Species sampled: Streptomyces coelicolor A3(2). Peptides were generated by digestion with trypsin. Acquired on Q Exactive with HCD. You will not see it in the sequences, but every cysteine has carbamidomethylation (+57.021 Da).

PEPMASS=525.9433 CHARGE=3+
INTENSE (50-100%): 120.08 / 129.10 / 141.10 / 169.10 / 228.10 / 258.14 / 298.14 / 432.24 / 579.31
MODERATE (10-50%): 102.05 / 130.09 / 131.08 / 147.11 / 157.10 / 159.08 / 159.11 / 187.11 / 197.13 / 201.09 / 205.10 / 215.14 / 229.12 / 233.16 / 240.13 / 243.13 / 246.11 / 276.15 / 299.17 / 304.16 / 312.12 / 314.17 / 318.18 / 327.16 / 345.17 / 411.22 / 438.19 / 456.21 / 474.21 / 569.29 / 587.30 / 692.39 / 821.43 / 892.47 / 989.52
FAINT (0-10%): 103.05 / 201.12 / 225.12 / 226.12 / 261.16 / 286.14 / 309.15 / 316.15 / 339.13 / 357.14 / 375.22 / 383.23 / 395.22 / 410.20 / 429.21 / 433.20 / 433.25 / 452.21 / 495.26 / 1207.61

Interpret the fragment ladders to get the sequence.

Precursor m/z 525.9433, charge 3+, neutral mass 1574.808 Da.

y series, C-terminal residue first, counted from water plus a proton (19.018):
y1 147.11: +128.09 = K
y2 276.15: +129.04 = E
y3 375.22: +99.07 = V
y4 432.24: +57.02 = G
y5 579.31: +147.07 = F
y6 692.39: +113.08 = L/I
y7 821.43: +129.04 = E
y8 892.47: +71.04 = A
y9 989.52: +97.05 = P
The last y ion falls 586.30 short of MH+, which corresponds to a gap, not read here

b series, read from the N-terminus, beginning at a proton (1.007):
b2 159.08: +158.07 = a mass that would fit A + S, or G + T
b3 246.11: +87.03 = S
b4 345.17: +99.06 = V
b5 474.21: +129.04 = E
b6 587.30: +113.09 = L/I

Combined: [158.07]SVELPAELFGVEK. These steps give only the mass of each gap. I and L are not distinguished.

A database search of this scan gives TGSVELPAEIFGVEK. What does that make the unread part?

158.07: TG, 158.069 by calculation
The whole peptide comes to 1574.819 Da, against 1574.808 measured.

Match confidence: confident
Marked peaks: y1 = 147.11 | y2 = 276.15 | y3 = 375.22 | y4 = 432.24 | y5 = 579.31 | y6 = 692.39 | y7 = 821.43 | y7^2 = 411.22 | y8 = 892.47 | y9 = 989.52 | y9^2 = 495.26 | b2 = 159.08 | b3 = 246.11 | b4 = 345.17 | b5 = 474.21 | b6 = 587.30 | y1-18 = 129.10 | y1-17 = 130.09 | y2-18 = 258.14 | b3-18 = 228.10 | b4-18 = 327.16 | b5-18 = 456.21 | b6-18 = 569.29 | a2 = 131.08 | PA-28 internal = 141.10 | GV internal = 157.10 | SV-28 internal = 159.11 | PA internal = 169.10 | SV internal = 187.11 | AE internal = 201.09 | VE-28 internal = 201.12 | FG internal = 205.10 | EL-28 internal = 215.14 | EL-18 internal = 225.12 | VE internal = 229.12 | IF-28 internal = 233.16 | EL internal = 243.13 | IF internal = 261.16 | GVE internal = 286.14 | PAE internal = 298.14 | FGV internal = 304.16 | AEI internal = 314.17 | SVE internal = 316.15 | IFG internal = 318.18 | imm. E = 102.05 | imm. F = 120.08